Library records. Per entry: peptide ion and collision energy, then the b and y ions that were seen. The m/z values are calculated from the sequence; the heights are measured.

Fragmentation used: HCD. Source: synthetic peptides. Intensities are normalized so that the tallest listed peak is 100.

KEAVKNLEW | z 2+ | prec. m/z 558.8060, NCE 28
- 205.10 | 80 y1
- 258.14 | 13 b2
- 329.18 | 12 b3
- 334.14 | 13 y2
- 392.24 | 4 b7^2
- 428.25 | 41 b4
- 447.22 | 3 y3
- 456.76 | 89 b8^2
- 556.35 | 20 b5
- 561.27 | 4 y4
- 670.39 | 6 b6
- 689.36 | 37 y5
- 783.47 | 37 b7
- 788.43 | 17 y6
- 859.47 | 72 y7
- 912.51 | 100 b8
- 988.51 | 76 y8

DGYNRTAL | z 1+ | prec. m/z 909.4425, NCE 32
- 336.12 | 4 b3
- 450.16 | 3 b4
- 460.29 | 2 y4
- 574.33 | 2 y5
- 606.26 | 11 b5
- 707.31 | 3 b6
- 737.39 | 1 y6
- 778.35 | 2 b7
- 794.42 | 100 y7

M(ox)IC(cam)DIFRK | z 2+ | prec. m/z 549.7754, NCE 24
- 147.11 | 7 y1
- 261.13 | 31 b2
- 303.21 | 9 y2
- 419.72 | 18 y6^2
- 421.16 | 15 b3
- 450.28 | 18 y3
- 476.26 | 5 y7^2
- 476.72 | 9 b7^2
- 536.18 | 21 b4
- 563.37 | 28 y4
- 649.27 | 5 b5
- 678.39 | 29 y5
- 796.34 | 1 b6
- 838.42 | 100 y6
- 951.51 | 7 y7
- 952.44 | 7 b7

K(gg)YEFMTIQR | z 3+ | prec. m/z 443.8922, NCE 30
- 136.07 | 10 imm Y
- 175.12 | 26 y1
- 208.63 | 4 y3^2
- 259.16 | 4 y4^2
- 303.18 | 38 y2
- 324.68 | 2 y5^2
- 406.21 | 10 b2
- 416.26 | 44 y3
- 462.73 | 3 y7^2
- 517.31 | 100 y4
- 535.25 | 25 b3
- 648.35 | 19 y5
- 682.32 | 33 b4
- 795.42 | 8 y6
- 813.36 | 8 b5
- 914.41 | 2 b6

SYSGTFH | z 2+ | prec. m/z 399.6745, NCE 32
- 156.08 | 100 y1
- 251.10 | 9 b2
- 303.15 | 26 y2
- 404.19 | 5 y3
- 461.21 | 9 y4
- 548.25 | 36 y5
- 711.31 | 1 y6

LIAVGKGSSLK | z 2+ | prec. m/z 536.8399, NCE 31
- 147.11 | 36 y1
- 227.18 | 45 b2
- 260.20 | 6 y2
- 298.21 | 32 b3
- 338.70 | 4 y7^2
- 347.23 | 3 y3
- 388.24 | 10 y8^2
- 397.28 | 3 b4
- 423.76 | 65 y9^2
- 480.30 | 26 y10^2
- 491.28 | 9 y5
- 619.38 | 6 y6
- 676.40 | 47 y7
- 775.47 | 26 y8
- 846.50 | 100 y9
- 959.59 | 2 y10

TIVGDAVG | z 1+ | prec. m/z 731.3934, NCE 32
- 175.11 | 10 y2
- 215.14 | 100 b2
- 246.14 | 3 y3
- 314.21 | 21 b3
- 371.23 | 5 b4
- 418.19 | 2 y5
- 486.26 | 18 b5
- 517.26 | 13 y6
- 557.29 | 34 b6
- 656.36 | 6 b7

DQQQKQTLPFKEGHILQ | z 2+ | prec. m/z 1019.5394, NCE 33
- 147.08 | 27 y1
- 244.09 | 95 b2
- 260.16 | 16 y2
- 372.15 | 82 b3
- 486.27 | 2 y8^2
- 500.21 | 45 b4
- 510.30 | 23 y4
- 567.32 | 24 y5
- 628.30 | 12 b5
- 756.36 | 40 b6
- 769.94 | 6 y13^2
- 824.46 | 30 y7
- 833.42 | 27 b14^2
- 857.41 | 22 b7
- 889.96 | 37 b15^2
- 898.00 | 4 y15^2
- 946.50 | 20 b16^2
- 962.03 | 5 y16^2
- 970.50 | 30 b8
- 1068.58 | 100 y9
- 1181.67 | 14 y10
- 1214.62 | 3 b10
- 1282.72 | 17 y11
- 1410.77 | 6 y12